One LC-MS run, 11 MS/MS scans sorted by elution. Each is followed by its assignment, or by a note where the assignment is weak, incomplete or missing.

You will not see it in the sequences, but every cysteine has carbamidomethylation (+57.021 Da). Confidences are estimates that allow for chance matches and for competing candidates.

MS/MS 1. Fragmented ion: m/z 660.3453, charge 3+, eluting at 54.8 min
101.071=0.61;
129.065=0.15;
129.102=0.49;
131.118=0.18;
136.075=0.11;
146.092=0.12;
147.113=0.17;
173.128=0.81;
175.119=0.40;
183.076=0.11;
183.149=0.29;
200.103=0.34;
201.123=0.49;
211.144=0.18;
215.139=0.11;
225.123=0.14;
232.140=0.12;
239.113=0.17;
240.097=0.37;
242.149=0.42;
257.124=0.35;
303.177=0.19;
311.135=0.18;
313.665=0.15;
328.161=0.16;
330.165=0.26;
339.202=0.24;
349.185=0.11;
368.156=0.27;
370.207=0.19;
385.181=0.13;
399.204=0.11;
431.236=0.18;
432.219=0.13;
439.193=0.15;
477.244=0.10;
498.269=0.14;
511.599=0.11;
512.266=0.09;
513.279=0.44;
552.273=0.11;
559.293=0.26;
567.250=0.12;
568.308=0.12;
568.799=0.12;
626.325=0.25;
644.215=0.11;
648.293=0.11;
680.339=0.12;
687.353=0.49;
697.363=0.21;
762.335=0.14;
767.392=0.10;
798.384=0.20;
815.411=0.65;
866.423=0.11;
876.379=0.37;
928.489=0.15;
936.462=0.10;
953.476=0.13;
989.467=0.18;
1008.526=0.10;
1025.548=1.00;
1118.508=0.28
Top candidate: LQQQQAQQPLQQQQQR via the M+1 peak, 0.90
Calculated mass: 1977.0140 Da
Bond coverage: 13 of 15
Species: Homo sapiens
Fragment matches:
- y8, 1025.548
- y6, 815.411
- immonium Q, 101.071
- y5, 687.353
- y8^2, 513.279
- b2, 242.149
- y1, 175.119
- y4, 559.293
- b5, 626.325
- internal-QPL, 339.202
- b6, 697.363
- y6-NH3, 798.384
- y2, 303.177
- b3, 370.207
- y3, 431.236
- internal-QQA, 328.161
- y7, 928.489
- b4, 498.269
- b2-NH3, 225.123
- internal-QQQ, 385.181
- b8, 953.476
- y9-NH3^2, 568.799
- b6-NH3, 680.339
- y8-NH3, 1008.526

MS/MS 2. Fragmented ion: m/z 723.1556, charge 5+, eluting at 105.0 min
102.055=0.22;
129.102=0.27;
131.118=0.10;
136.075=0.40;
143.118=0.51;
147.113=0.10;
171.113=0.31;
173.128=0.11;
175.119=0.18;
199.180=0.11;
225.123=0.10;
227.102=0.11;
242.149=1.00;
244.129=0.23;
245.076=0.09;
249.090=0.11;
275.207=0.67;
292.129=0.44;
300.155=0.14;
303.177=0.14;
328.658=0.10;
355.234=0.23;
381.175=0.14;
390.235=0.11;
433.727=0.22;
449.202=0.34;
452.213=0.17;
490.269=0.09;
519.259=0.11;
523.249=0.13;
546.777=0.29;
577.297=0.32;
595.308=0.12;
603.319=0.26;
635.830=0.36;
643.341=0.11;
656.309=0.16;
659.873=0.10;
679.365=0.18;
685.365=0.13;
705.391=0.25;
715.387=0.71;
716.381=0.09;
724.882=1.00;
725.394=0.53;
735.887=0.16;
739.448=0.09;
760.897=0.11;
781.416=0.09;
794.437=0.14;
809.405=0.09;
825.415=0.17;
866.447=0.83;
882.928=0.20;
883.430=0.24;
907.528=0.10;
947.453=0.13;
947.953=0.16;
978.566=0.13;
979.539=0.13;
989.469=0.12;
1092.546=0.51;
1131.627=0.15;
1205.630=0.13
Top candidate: GIELAVRPHSAPEYEDETM(ox)TVYQIPIHSEQR, 0.99
Calculated mass: 3610.7362 Da
Bond coverage: 18 of 30
Species: Homo sapiens
Fragment matches:
- y7, 866.447
- a2, 143.118
- immonium Y, 136.075
- y10^2, 635.830
- internal-TM(ox)TV, 449.202
- b2, 171.113
- b16^2+i, 883.430
- y7^2, 433.727
- immonium E, 102.055
- b16^2, 882.928
- y1, 175.119
- b13^2, 679.365
- b15^2, 825.415
- y12^2, 735.887
- b17^2+i, 947.953
- y5, 656.309
- b11, 1131.627
- b3, 300.155
- y2, 303.177
- y8, 979.539
- y11^2, 685.365
- b17^2, 947.453
- b18-NH3^2, 989.469
- b14^2, 760.897
- y5^2, 328.658
- y8^2, 490.269
- b7, 739.448
- y13^2, 809.405

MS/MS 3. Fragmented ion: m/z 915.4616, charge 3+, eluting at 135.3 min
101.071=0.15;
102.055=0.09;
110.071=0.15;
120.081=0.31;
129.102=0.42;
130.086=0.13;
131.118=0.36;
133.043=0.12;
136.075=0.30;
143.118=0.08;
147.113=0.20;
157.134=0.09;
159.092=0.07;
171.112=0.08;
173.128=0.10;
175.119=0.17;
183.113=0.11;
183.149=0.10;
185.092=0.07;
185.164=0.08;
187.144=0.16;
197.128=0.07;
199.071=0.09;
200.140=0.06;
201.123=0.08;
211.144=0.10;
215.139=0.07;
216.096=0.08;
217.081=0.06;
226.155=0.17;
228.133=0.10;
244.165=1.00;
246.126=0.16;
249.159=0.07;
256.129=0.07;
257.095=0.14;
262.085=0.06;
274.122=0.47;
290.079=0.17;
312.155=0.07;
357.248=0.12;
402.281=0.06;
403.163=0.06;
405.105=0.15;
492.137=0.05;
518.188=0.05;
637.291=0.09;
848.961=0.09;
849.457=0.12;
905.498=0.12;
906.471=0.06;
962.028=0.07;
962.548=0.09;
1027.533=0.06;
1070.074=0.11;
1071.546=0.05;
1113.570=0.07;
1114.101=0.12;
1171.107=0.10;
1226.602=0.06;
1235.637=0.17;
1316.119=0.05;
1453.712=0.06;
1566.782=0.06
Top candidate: ICEDSSELLDSDALNRPLNIMIPK via the M+1 peak, 0.90
Calculated mass: 2742.3568 Da
Bond coverage: 10 of 23
Species: Homo sapiens
Fragment matches:
- y2, 244.165
- b2, 274.122
- y1-H2O, 129.102
- y1, 147.113
- y22^2, 1235.637
- y2-H2O, 226.155
- a2, 246.126
- internal-CED, 405.105
- y1-NH3, 130.086
- y16^2, 905.498
- y15^2+i, 849.457
- y3, 357.248
- immonium C(cam), 133.043
- y19^2, 1070.074
- y21^2, 1171.107
- immonium E, 102.055
- y15^2, 848.961
- y17^2, 962.028
- b3, 403.163
- b4, 518.188
- internal-CEDS, 492.137

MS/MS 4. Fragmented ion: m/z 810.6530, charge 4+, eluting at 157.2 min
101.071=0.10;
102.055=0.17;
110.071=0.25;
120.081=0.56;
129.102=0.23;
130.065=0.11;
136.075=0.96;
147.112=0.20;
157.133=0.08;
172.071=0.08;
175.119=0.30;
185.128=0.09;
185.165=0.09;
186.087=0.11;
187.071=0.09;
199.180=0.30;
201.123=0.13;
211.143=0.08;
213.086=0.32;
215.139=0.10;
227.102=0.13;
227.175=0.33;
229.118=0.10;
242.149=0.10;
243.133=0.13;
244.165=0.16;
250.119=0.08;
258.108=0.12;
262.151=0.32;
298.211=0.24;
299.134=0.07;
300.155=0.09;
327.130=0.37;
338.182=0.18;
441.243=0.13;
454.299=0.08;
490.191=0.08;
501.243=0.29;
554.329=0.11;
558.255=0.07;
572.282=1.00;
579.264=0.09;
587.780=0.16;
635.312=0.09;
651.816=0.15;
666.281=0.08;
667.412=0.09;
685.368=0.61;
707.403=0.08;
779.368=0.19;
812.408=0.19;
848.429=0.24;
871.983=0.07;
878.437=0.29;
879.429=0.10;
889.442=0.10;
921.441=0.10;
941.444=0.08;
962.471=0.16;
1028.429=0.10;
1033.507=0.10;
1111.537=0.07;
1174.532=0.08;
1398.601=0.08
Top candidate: LLAAGQLADALSQFHAAVDGDPDNYIAYYR via the M+1 peak, 0.90
Calculated mass: 3237.5731 Da
Bond coverage: 12 of 29
Species: Homo sapiens
Fragment matches:
- y4, 572.282
- immonium Y, 136.075
- y5, 685.368
- immonium F, 120.081
- internal-PDN, 327.130
- b2, 227.175
- internal-DP, 213.086
- y1, 175.119
- a2, 199.180
- y3, 501.243
- immonium H, 110.071
- y6, 848.429
- b3, 298.211
- y2, 338.182
- y7, 962.471
- y9^2, 587.780
- internal-LS, 201.123
- internal-ADA, 258.108
- b6, 554.329
- internal-GQ, 186.087
- immonium Q, 101.071
- internal-QL, 242.149
- internal-AD, 187.071
- internal-LAD, 300.155
- y9-NH3^2, 579.264
- b7, 667.412
- internal-LA, 185.128
- internal-PDNY, 490.191
- internal-LA-CO, 157.133

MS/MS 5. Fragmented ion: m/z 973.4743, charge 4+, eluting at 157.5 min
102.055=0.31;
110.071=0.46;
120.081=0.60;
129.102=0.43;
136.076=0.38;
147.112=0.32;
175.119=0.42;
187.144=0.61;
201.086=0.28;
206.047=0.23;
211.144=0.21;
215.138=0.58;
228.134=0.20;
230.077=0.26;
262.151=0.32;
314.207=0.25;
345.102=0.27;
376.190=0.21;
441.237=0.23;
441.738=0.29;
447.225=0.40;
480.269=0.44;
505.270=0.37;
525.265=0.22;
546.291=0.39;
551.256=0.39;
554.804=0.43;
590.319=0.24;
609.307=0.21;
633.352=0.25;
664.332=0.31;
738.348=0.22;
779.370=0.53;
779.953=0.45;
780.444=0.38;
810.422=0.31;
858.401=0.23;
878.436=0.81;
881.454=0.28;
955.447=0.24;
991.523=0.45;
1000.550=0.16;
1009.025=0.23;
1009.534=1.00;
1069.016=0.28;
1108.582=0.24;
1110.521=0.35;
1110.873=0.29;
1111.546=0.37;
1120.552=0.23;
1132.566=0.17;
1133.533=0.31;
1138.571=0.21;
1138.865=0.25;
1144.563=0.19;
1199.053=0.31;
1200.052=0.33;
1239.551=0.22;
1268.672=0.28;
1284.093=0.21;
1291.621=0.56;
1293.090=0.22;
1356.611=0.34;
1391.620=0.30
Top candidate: VPGGAELSVAAGVAEGQ(deam)MENILQEATKEESGVEEPAHR, 0.70; alternatively VPGGAELSVAAGVAEGQMENILQEATKEESGVEEPAHR via the M+1 peak, 0.20
Species: Homo sapiens
Fragment matches, assuming the first:
- b12, 1009.534
- immonium H, 110.071
- b12-H2O, 991.523
- y4, 480.269
- y1, 175.119
- y10, 1110.521
- y24^2, 1356.611
- y20^2, 1133.533
- b9, 810.422
- immonium E, 102.055
- y21^2, 1199.053
- y19^2, 1069.016
- b10, 881.454
- y17^2, 955.447
- b13, 1108.582
- y11, 1239.551
- internal-PGGAEL, 525.265
- y6, 738.348
- y5, 609.307
- internal-AGV, 228.134

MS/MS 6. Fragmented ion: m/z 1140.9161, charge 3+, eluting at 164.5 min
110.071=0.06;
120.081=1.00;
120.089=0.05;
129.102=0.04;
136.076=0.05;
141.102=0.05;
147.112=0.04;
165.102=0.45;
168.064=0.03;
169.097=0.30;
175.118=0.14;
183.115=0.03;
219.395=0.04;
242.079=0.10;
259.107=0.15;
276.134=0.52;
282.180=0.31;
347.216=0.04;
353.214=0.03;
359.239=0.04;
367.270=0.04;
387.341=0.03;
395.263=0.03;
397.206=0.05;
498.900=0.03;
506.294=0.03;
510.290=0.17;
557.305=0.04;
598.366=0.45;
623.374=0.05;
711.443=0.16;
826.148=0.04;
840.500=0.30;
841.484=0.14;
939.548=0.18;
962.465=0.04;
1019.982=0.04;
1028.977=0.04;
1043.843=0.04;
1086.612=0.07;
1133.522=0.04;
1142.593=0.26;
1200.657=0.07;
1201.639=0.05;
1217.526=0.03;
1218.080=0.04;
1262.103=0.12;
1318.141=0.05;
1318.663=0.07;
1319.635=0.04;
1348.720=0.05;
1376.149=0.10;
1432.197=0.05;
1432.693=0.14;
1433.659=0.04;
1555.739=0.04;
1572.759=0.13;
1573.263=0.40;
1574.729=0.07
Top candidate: FQPALLDLSTVEDHNTQYFN(deam)FVELPAAALR, 0.85
Calculated mass: 3419.7038 Da
Bond coverage: 14 of 29
Species: Homo sapiens
Fragment matches:
- immonium F, 120.081
- b2, 276.134
- y6, 598.366
- y28^2, 1573.263
- internal-PAL, 282.180
- internal-PA, 169.097
- y8, 840.500
- y9, 939.548
- internal-PALLD, 510.290
- y7, 711.443
- b2-NH3, 259.107
- y25^2, 1432.693
- y1, 175.118
- y22^2, 1262.103
- y24^2, 1376.149
- y23^2, 1318.663
- y10, 1086.612
- immonium H, 110.071
- y11, 1201.639
- internal-PALLDL, 623.374
- y12, 1348.720
- immonium Y, 136.076
- internal-PA-CO, 141.102
- y3, 359.239
- b5, 557.305
- internal-LPAA, 353.214
- internal-PALL, 395.263

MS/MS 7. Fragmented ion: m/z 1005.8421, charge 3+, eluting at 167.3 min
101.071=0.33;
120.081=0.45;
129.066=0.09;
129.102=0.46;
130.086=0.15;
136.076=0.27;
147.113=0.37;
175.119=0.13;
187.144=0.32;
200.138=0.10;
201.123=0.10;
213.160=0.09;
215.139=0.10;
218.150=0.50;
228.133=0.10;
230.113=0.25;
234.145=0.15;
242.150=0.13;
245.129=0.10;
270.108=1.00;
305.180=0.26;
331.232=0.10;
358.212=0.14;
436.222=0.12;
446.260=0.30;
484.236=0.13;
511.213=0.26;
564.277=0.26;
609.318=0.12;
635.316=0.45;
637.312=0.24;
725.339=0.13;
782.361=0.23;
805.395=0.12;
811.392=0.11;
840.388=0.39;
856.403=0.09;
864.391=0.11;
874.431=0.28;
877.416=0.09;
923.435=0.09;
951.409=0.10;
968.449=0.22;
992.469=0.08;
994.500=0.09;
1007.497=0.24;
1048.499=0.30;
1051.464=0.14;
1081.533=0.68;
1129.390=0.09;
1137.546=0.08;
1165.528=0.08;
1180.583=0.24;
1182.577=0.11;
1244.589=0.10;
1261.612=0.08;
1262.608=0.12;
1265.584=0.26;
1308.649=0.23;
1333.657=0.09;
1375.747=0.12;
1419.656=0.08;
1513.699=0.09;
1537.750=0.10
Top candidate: TLPGDPGSPTDVQLVTQQVIQCAYDIAK via the M+1 peak, 0.90
Calculated mass: 3013.5067 Da
Bond coverage: 17 of 27
Species: Homo sapiens
Fragment matches:
- internal-PGD, 270.108
- y9, 1081.533
- y2, 218.150
- y1-H2O, 129.102
- y7, 840.388
- y1, 147.113
- immonium Q, 101.071
- a2, 187.144
- y4, 446.260
- immonium Y, 136.076
- b13, 1265.584
- internal-PGDPGS, 511.213
- y10, 1180.583
- y11, 1308.649
- y8, 968.449
- y1-NH3, 130.086
- b8, 725.339
- b5, 484.236
- y5, 609.318
- b2, 215.139
- y8-NH3, 951.409
- y2-H2O, 200.138
- y13, 1537.750
- y3, 331.232
- y2-NH3, 201.123
- b10, 923.435
- b12, 1137.546

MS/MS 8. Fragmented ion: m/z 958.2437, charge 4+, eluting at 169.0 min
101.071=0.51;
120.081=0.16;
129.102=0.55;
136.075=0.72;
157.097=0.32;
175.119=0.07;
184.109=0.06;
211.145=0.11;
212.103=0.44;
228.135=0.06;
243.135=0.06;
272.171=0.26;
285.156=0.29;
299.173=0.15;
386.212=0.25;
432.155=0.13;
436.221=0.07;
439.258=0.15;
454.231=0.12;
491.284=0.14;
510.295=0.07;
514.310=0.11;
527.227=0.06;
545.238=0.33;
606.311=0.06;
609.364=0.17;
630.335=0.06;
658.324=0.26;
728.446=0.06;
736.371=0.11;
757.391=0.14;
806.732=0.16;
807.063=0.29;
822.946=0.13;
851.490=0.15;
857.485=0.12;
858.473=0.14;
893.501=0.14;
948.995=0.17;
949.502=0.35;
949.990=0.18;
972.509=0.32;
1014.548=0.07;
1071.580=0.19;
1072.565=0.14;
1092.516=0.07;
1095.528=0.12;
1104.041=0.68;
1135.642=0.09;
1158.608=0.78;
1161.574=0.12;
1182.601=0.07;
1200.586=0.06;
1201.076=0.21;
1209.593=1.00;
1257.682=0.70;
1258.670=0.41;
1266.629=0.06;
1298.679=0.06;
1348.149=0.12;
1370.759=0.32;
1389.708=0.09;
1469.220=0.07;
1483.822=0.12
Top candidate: GVQPLLDAVLEYLPNPSEVQNYAILNKEDDSKEK via the M+1 peak, 0.50; alternatively GVQPLLDAVLEYLPN(deam)PSEVQNYAILNKEDDSKEK, 0.35
Species: Homo sapiens
Fragment matches, assuming the first:
- y21^2, 1209.593
- immonium Y, 136.075
- y19^2, 1104.041
- a2, 129.102
- immonium Q, 101.071
- b2, 157.097
- b3, 285.156
- y21^3+i, 807.063
- y21-NH3^2, 1201.076
- internal-PLLDAV, 609.364
- y21^3, 806.732
- internal-PLLD, 439.258
- b9, 893.501
- y4, 491.284
- y19-NH3^2, 1095.528
- y19^3, 736.371
- y12, 1389.708
- b11, 1135.642
- internal-PLLDA, 510.295
- y9, 1092.516
- y5, 606.311
- b12, 1298.679
- y21-H2O^2, 1200.586

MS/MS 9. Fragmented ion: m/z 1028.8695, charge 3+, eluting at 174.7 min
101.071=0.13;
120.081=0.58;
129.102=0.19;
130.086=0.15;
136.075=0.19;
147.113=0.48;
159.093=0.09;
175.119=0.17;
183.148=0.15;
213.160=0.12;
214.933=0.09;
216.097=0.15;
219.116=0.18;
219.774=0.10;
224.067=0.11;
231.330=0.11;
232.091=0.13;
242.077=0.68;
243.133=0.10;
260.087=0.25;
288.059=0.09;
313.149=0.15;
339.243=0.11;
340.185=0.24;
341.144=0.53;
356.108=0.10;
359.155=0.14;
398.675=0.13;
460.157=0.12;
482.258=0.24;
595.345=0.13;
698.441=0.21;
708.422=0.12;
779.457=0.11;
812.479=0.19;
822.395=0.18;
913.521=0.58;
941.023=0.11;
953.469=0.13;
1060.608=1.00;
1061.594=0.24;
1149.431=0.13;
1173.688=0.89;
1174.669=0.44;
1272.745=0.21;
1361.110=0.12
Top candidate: DGSVPLAAEILAGGCAGGSQ(deam)VIFTNPLEIVK, 0.70; alternatively DGSVPLAAEILAGGCAGGSQVIFTNPLEIVK via the M+1 peak, 0.20
Species: Homo sapiens
Fragment matches, assuming the first:
- y9, 1060.608
- y10, 1173.688
- b3-H2O, 242.077
- y8, 913.521
- immonium F, 120.081
- b4-H2O, 341.144
- y1, 147.113
- b3, 260.087
- internal-PLE, 340.185
- internal-PLAAE, 482.258
- y6, 698.441
- y11, 1272.745
- y7, 812.479
- y1-H2O, 129.102
- b9-H2O, 822.395
- internal-TNP, 313.149
- y1-NH3, 130.086
- internal-TN, 216.097
- b4, 359.155
- internal-PLAAEI, 595.345
- a3, 232.091
- internal-VI, 213.160
- internal-EI, 243.133

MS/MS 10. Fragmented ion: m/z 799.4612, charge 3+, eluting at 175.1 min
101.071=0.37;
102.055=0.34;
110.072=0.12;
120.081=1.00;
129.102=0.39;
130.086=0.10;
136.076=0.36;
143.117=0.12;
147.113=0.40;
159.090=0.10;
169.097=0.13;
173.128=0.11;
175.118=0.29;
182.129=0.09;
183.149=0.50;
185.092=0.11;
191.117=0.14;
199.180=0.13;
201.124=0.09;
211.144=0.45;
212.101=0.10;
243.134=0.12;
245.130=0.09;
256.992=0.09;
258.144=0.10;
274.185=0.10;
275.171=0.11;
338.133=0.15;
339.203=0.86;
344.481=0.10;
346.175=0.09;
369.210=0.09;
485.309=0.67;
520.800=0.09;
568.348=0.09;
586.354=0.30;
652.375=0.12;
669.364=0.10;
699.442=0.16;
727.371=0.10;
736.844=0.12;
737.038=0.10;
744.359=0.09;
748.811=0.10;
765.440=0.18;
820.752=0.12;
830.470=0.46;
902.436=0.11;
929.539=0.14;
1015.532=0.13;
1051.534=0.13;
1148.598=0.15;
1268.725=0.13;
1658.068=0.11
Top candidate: YSLPASPSVILPIQVMLTPLQK via the M+1 peak, 0.70; alternatively YSLPASPSVILPIQ(deam)VMLTPLQK, 0.20
Species: Homo sapiens
Fragment matches, assuming the first:
- internal-PIQ, 339.203
- y4, 485.309
- y7, 830.470
- y1, 147.113
- y1-H2O, 129.102
- immonium Q, 101.071
- immonium Y, 136.076
- y5, 586.354
- y6, 699.442
- y8, 929.539
- b10, 1015.532
- y2, 275.171
- y2-NH3, 258.144
- y1-NH3, 130.086
- b3-H2O, 346.175
- y9-NH3^2, 520.800
- y5-H2O, 568.348
- internal-SLPA, 369.210

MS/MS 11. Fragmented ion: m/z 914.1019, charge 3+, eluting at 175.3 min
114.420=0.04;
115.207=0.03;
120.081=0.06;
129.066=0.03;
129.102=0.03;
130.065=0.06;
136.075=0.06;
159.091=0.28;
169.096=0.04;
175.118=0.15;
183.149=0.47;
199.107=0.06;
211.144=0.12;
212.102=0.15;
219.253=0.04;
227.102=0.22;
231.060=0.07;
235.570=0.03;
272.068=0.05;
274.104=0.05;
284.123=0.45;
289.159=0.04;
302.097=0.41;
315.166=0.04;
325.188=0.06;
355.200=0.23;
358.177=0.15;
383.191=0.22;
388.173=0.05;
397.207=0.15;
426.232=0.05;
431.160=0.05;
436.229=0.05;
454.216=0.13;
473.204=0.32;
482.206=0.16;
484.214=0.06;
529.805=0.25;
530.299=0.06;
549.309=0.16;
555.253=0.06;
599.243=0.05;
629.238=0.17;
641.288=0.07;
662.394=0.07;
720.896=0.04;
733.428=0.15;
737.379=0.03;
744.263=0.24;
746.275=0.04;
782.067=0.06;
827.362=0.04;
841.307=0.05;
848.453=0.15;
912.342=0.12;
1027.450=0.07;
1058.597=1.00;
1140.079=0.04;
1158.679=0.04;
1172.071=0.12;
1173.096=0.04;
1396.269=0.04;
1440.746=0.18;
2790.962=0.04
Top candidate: Q(deam)CPIMDPAWEAPEGVPIDAIIFGGR, 0.85
Calculated mass: 2739.3037 Da
Bond coverage: 10 of 24
Species: Homo sapiens
Fragment matches:
- y10, 1058.597
- internal-DPA, 284.123
- immonium W, 159.091
- y10^2, 529.805
- internal-PEGV, 383.191
- y14, 1440.746
- y5, 549.309
- b4-H2O, 482.206
- y1, 175.118
- y8, 848.453
- y7, 733.428
- internal-PIDA, 397.207
- y6, 662.394
- internal-PAWE, 484.214
- internal-PAWEA, 555.253
- immonium F, 120.081
- b2-H2O, 272.068
- y4, 436.229
- y14^2, 720.896
- b6, 746.275
- y3, 289.159

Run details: Origin (species): Homo sapiens. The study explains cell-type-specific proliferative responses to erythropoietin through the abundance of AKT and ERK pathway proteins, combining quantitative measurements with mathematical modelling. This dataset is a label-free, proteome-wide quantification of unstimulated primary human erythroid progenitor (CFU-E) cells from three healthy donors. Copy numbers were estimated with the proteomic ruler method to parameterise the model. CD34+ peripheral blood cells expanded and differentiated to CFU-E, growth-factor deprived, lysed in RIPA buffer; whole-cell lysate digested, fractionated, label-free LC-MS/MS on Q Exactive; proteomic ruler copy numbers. Sample details: strain: primary erythroid progenitor (CFU-E) cells; material: whole cell lysate; clinical group: healthy donor; treatment: unstimulated, growth factor deprived; method: label-free LC-MS/MS, Q Exactive. Proteolytic enzyme: trypsin. Fragmentation by HCD.